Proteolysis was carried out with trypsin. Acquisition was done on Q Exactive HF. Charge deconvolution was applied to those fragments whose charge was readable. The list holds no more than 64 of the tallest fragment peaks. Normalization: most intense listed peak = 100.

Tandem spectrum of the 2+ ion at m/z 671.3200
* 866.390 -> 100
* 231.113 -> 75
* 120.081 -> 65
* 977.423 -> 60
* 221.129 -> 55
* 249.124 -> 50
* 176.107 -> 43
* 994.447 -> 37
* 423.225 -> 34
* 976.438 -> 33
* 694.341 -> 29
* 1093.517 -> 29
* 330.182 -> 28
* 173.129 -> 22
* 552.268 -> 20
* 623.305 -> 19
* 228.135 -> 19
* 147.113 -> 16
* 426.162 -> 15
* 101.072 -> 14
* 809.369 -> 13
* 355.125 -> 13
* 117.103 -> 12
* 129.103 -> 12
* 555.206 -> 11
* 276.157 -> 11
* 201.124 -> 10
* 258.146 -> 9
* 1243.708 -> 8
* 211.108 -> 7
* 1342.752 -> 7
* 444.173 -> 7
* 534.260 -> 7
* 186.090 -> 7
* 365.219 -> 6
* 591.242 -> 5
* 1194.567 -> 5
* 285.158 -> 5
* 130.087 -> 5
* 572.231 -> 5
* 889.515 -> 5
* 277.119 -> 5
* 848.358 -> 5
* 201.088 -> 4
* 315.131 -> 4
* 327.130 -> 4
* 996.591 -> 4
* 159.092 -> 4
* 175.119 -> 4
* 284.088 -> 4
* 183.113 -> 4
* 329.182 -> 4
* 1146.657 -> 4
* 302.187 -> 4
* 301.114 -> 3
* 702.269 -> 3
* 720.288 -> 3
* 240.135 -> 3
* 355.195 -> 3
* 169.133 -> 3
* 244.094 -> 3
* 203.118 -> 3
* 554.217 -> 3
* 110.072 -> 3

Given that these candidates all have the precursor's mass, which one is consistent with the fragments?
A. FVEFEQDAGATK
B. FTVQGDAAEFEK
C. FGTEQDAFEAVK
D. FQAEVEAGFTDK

B, sequence FTVQGDAAEFEK. Match counts for b and y ions: 2 for A, 12 for B, 2 for C and 2 for D.

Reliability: near certain, 99%
Labelled peaks: 147.113 is y1, 276.157 is y2, 423.225 is y3, 552.268 is y4, 623.305 is y5, 694.341 is y6, 809.369 is y7, 866.390 is y8, 994.447 is y9, 1093.517 is y10, 1194.567 is y11, 249.124 is b2, 129.103 is y1-H2O, 130.087 is y1-NH3, 258.146 is y2-H2O, 534.260 is y4-H2O, 976.438 is y9-H2O, 977.423 is y9-NH3, 231.113 is b2-H2O, 330.182 is b3-H2O, 221.129 is a2, 173.129 is internal-TV-CO, 183.113 is internal-TV-H2O, 201.088 is internal-AE, 201.124 is internal-TV, 228.135 is internal-VQ, 244.094 is internal-GDA, 277.119 is internal-EF, 285.158 is internal-VQG, 301.114 is internal-QGD, 315.131 is internal-GDAA, 329.182 is internal-TVQ, 101.072 is imm(Q), 120.081 is imm(F)